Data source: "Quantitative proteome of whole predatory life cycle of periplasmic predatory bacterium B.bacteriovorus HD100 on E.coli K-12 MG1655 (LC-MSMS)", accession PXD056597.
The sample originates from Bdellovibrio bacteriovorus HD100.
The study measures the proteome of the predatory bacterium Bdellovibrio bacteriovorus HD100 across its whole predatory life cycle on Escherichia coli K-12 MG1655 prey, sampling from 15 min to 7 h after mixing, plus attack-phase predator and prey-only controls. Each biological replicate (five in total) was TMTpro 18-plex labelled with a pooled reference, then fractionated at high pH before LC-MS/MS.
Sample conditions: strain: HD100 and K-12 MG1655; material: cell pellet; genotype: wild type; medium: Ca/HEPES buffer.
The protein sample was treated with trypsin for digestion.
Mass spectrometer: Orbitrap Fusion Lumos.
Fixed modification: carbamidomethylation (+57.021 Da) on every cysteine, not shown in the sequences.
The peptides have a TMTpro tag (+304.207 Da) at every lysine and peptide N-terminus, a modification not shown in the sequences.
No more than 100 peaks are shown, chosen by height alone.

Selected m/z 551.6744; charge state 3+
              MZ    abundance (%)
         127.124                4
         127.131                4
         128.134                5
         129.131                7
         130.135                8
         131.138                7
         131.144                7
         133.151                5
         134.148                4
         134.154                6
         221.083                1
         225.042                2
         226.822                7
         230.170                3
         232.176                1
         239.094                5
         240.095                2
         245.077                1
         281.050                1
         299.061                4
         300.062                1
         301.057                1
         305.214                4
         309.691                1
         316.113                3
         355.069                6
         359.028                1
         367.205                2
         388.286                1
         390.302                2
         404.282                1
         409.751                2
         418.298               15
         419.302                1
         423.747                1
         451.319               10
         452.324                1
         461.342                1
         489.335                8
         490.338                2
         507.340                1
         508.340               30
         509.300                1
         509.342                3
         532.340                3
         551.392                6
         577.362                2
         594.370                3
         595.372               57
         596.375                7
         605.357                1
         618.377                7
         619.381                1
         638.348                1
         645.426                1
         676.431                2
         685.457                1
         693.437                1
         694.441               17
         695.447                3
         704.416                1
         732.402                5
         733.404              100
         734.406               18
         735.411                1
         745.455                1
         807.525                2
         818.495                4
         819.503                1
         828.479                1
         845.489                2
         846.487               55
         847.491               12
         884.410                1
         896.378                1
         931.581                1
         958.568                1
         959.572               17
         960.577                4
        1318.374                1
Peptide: IAEDILVSGK
Reliability: secure, 99%
Modified residues: only the fixed ones; Calculated monoisotopic mass: 1652.0006 Da; Matched intensity: 85%; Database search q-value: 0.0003; Protein: thymidine phosphorylase (pdp, Q6MGR7); Species: Bdellovibrio bacteriovorus; Measured neutral mass: 1652.001 Da
Peak annotations: 127.124 (reporter), 127.131 (reporter), 128.134 (reporter), 129.131 (reporter), 130.135 (reporter), 131.138 (reporter), 131.144 (reporter), 133.151 (reporter), 134.148 (reporter), 134.154 (reporter), 245.077 (int ED), 305.214 (intact tag), 316.113 (int AED), 390.302 (a1), 418.298 (b1), 419.302 (b1 iso1), 451.319 (y1), 452.324 (y1 iso1), 461.342 (a2), 489.335 (b2), 490.338 (b2 iso1), 508.340 (y2), 509.342 (y2 iso1), 577.362 (y3-H2O), 595.372 (y3), 596.375 (y3 iso1), 618.377 (b3), 619.381 (b3 iso1), 676.431 (y4-H2O), 694.441 (y4), 695.447 (y4 iso1), 733.404 (b4), 734.406 (b4 iso1), 735.411 (b4 iso2), 807.525 (y5), 818.495 (a5), 819.503 (a5 iso1), 828.479 (b5-H2O), 846.487 (b5), 847.491 (b5 iso1), 931.581 (a6), 959.572 (b6), 960.577 (b6 iso1)